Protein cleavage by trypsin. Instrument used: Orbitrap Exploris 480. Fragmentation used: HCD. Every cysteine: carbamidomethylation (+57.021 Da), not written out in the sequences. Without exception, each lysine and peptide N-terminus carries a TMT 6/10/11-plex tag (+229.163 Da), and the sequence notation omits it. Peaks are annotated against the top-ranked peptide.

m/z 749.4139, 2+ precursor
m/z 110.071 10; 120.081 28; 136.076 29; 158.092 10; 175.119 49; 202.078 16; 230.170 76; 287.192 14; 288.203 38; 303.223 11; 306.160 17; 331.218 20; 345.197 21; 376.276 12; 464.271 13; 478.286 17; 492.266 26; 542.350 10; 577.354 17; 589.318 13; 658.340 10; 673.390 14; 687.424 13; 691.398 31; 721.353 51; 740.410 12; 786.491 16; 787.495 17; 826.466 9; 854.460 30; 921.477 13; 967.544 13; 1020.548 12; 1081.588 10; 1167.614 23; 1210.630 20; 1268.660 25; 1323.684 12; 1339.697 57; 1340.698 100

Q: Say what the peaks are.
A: intact tag at 230.170; y1 at 175.119; y2 at 288.203; b4 at 691.398; b5 at 854.460; imm Y at 136.076; imm F at 120.081; y9 at 1167.614; b8 at 1210.630; b1 at 331.218; b2 at 478.286; b3 at 577.354; b4-H2O at 673.390; b6 at 967.544; y7 at 921.477; parent-H2O^2+ at 740.410; y8 at 1020.548; a1 at 303.223; y1-NH3 at 158.092; b7 at 1081.588; a5 at 826.466

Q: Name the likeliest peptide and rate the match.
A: TFVNYLNEIR - very strong

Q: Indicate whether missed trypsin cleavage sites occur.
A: No.

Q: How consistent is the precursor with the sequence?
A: Calculated m/z 749.4168 implies an error of -3.9 ppm.

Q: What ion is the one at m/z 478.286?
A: At m/z 478.286: b2, corresponding to the first 2 residues (TF), charge 1+.

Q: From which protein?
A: Transcriptional regulator (AOB46_08295, A0A0N0IWU1, Chryseobacterium indologenes), residues 227 to 236.